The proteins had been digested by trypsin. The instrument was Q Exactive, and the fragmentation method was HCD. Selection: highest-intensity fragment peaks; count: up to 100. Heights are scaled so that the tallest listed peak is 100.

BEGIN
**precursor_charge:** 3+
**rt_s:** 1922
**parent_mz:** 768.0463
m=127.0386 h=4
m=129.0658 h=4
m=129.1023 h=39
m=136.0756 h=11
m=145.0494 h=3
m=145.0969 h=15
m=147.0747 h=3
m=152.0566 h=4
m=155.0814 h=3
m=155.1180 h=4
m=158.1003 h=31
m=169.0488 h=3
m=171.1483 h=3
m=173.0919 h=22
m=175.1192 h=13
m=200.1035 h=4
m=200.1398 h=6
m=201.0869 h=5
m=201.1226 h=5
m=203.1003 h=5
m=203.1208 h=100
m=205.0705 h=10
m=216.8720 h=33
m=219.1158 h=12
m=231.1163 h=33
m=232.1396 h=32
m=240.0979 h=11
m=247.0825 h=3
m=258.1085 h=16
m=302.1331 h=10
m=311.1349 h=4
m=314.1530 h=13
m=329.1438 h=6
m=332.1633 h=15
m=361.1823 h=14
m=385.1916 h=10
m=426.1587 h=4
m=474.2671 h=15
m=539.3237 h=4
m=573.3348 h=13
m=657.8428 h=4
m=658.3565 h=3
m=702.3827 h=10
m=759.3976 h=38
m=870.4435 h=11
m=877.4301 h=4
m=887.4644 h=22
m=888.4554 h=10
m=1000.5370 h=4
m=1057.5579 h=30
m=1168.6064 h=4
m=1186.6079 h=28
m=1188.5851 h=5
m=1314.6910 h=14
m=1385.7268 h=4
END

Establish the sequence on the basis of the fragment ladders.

For precursor m/z 768.0463 and charge 3+: neutral mass 2301.117 Da.

y series read C-terminus first; origin at water plus a proton (19.018):
y1 175.1192: +156.1014 = R
y2 232.1396: +57.0204 = G
y3 361.1823: +129.0427 = E
y4 474.2671: +113.0848 = L/I
y5 573.3348: +99.0677 = V
y6 702.3827: +129.0479 = E
y7 759.3976: +57.0149 = G
y8 887.4644: +128.0668 = Q
y9 1000.5370: +113.0726 = L/I
y10 1057.5579: +57.0209 = G
y11 1186.6079: +129.0500 = E
y12 1314.6910: +128.0831 = K
y13 1385.7268: +71.0358 = A
Step from the final y ion to the whole peptide (MH+): 916.40 = a stretch that the mass alone does not identify

b series, N-terminal end first, starting from the mass of a proton (1.007):
b2 231.1163: +230.1090 = a gap, perhaps E + T, or M + V
b3 332.1633: +101.0470 = T

Between the cleavages of b 332.1633 and y 1385.7268, by the precursor mass: 585.24 = a stretch that the mass alone does not identify

Putting the steps together: <230.1090>T<585.24>AKEGLQGEVLEGR. This is not a full sequence. Mass does not tell L from I, so L stands for either.

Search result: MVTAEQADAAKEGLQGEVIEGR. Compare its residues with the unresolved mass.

MV weighs 230.109, for the gap of 230.1090.
AEQADA weighs 585.239, for the gap of 585.24.
Whole peptide: calculated 2301.127 Da, measured 2301.117.

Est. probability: 99%
Peak annotations: a_2 (203.1208); y_7 (759.3976); b_2 (231.1163); y_2 (232.1396); y_10 (1057.5579); y_11 (1186.6079); int TA (173.0919); y_8 (887.4644); int EQ (258.1085); y_4 (474.2671); int TA-CO (145.0969); b_3 (332.1633); y_12 (1314.6910); y_3 (361.1823); y_1 (175.1192); b_3-H2O (314.1530); y_5 (573.3348); int EQ-H2O (240.0979); y_8-NH3 (870.4435); b_4-H2O (385.1916); int TAE (302.1331); y_6 (702.3827); int AK (200.1398); int AEQ (329.1438); int AE (201.0869); int VT (201.1226); int AEQ-H2O (311.1349); y_9 (1000.5370); int QA (200.1035); y_11-H2O (1168.6064); y_13 (1385.7268); y_12++ (657.8428); y_17-NH3++ (877.4301); int TA-H2O (155.0814)